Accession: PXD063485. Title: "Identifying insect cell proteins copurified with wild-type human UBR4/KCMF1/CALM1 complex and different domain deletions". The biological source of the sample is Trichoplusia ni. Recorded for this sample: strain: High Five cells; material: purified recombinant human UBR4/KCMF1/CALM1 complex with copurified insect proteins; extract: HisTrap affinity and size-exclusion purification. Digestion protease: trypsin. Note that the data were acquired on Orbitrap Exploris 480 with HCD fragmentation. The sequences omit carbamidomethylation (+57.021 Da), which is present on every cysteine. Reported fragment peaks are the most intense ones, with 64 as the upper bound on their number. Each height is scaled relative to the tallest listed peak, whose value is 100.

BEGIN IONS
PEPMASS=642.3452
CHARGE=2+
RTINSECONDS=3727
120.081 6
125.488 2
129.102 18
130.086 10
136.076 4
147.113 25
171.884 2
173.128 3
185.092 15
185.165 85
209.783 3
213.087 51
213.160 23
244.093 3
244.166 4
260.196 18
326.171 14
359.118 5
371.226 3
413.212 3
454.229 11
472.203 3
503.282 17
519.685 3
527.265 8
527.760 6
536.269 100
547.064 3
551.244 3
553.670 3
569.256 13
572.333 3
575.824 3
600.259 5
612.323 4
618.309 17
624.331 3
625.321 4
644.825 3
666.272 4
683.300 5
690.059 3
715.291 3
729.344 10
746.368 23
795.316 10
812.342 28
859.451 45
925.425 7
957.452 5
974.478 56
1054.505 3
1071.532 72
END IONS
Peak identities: 147.113 y1; 260.196 y2; 503.282 y4; 618.309 y5; 746.368 y6; 859.451 y7; 974.478 y8; 1071.532 y9; 536.269 y9^2+; 213.160 b2; 129.102 y1-H2O; 130.086 y1-NH3; 371.226 y3-H2O; 729.344 y6-NH3; 957.452 y8-NH3; 1054.505 y9-NH3; 527.265 y9-H2O^2+; 527.760 y9-NH3^2+; 185.165 a2; 185.092 PD-CO internal; 213.087 PD internal; 244.093 QD internal; 326.171 PDL internal; 359.118 DNE internal; 454.229 PDLQ internal; 472.203 DLQD internal; 569.256 PDLQD internal; 683.300 PDLQDN internal
Possible identities:
- LVPDLQDNEIK - 99%
Modifications: none
Formula: C56H94N14O20
Intensity explained: 85%
Backbone bonds with an ion: 8 of 10
From protein: Polycomb group RING finger protein 3 (LOC113499716, A0A7E5W787)
Precursor neutral mass: 1282.676 Da
Order not fixed by the main ion series: L1-V2, N8-E9